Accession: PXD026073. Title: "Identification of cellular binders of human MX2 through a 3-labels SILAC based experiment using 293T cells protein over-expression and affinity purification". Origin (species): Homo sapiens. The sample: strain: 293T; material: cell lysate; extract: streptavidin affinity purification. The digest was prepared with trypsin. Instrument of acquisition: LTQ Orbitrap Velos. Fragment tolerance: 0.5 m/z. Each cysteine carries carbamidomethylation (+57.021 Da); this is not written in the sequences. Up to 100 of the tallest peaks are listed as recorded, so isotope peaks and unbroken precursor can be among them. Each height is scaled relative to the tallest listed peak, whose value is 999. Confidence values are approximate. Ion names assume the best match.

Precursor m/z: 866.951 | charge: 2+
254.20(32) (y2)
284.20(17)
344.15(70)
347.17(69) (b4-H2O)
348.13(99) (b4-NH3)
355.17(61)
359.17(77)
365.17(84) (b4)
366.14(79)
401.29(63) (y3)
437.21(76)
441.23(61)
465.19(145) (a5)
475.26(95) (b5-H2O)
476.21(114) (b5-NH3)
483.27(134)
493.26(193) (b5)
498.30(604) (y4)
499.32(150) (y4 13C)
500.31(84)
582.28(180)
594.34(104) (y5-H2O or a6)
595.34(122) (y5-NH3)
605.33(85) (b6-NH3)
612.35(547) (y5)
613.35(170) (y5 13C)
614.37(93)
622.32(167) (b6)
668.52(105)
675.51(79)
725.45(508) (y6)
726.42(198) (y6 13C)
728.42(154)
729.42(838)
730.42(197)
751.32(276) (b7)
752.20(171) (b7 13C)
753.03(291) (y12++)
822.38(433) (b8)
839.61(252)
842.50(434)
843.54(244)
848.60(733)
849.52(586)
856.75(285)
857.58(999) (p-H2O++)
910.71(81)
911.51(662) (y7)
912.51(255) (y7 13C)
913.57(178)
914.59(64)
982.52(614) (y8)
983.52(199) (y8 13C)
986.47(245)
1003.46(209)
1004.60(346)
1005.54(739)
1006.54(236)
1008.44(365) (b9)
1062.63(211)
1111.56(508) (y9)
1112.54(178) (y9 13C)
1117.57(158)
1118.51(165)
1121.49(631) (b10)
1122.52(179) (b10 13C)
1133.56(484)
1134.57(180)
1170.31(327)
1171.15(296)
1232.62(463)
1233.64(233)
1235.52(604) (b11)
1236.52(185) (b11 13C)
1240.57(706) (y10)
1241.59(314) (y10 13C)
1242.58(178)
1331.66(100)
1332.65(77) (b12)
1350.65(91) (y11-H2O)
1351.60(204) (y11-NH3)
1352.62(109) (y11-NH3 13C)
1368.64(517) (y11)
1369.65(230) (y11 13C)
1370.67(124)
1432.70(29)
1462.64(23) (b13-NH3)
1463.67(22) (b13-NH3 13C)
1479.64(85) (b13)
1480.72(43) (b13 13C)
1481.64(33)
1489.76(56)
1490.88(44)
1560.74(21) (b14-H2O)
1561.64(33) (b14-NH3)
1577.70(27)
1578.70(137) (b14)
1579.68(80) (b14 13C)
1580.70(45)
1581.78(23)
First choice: GGNK(+8)QEEAWINPFVK(+8), 0.99
Elemental formula: C66[13C]12H117N17[15N]4O23 | Monoisotopic mass: 1731.8915 Da | Share of listed intensity explained: 56% | Backbone bonds with an ion: 12 of 14 | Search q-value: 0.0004 | Precursor neutral mass: 1731.887 Da | Order not shown by the fragments: G1-N3